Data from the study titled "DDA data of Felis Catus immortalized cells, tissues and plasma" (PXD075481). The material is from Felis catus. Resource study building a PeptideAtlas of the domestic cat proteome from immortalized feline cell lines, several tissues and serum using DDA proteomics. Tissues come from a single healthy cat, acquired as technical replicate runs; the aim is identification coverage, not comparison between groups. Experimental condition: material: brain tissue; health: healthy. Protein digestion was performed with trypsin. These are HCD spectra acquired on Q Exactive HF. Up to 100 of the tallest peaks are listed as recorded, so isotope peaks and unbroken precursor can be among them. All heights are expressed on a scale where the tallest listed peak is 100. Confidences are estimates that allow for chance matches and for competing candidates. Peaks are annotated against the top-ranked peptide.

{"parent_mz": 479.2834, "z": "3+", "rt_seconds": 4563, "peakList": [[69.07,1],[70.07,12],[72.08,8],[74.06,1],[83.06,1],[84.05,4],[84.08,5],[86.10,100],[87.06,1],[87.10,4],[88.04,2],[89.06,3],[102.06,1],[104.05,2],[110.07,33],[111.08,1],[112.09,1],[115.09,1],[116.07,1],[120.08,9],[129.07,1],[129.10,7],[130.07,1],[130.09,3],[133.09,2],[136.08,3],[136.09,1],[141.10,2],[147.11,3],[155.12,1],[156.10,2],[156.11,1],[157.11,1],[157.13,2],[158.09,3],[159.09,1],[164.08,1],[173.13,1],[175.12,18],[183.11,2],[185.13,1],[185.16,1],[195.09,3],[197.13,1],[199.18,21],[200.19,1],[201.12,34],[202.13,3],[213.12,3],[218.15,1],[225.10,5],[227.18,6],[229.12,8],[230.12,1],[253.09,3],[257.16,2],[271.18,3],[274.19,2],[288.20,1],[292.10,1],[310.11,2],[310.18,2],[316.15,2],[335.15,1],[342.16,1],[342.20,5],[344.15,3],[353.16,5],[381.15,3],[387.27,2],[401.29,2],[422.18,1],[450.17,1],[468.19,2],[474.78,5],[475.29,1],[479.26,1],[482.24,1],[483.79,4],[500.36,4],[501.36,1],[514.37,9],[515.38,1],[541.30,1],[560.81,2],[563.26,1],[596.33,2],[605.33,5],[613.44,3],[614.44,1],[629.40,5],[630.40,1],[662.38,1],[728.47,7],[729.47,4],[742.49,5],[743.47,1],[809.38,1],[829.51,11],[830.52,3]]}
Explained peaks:
- y1, 175.12
- y2, 288.20
- y3, 401.29
- y4, 514.37
- y5, 629.40
- y6, 742.49
- y7, 829.51
- y8^2, 483.79
- y11^2, 605.33
- b2, 227.18
- y1-H2O, 157.11
- y1-NH3, 158.09
- y2-NH3, 271.18
- y8-H2O^2, 474.78
- y10-H2O^2, 560.81
- y11-H2O^2, 596.33
- a2, 199.18
- internal AG, 129.07
- internal LA-CO, 157.13
- internal SI-CO, 173.13
- internal SI-H2O, 183.11
- internal LA, 185.13
- internal SI, 201.12
- internal HS, 225.10
- internal ID, 229.12
- internal DH, 253.09
- internal GDH, 310.11
- internal SID, 316.15
- internal IDL, 342.20
- internal AGDH, 381.15
- immonium L/I, 86.10
- immonium D, 88.04
- immonium H, 110.07
- immonium R-NH3, 112.09
- immonium L/I iso1, 87.10
- immonium H iso1, 111.08
- a2 iso1, 200.19
- internal SI iso1, 202.13
- internal ID iso1, 230.12
- y8-H2O^2 iso1, 475.29
- y4 iso1, 515.38
- y5 iso1, 630.40
- y7 iso1, 830.52
Best match: LLAGDHSIDLLLR 0.99
Modifications: none
Calculated monoisotopic mass: 1434.8195 Da
Precursor error: +6.2 ppm
Matched intensity: 71%
Bond coverage: 9 of 12
Protein match: SPARC like 1 (SPARCL1, A0ABI7YN95)
Taxon: Felis catus
Neutral mass: 1434.828 Da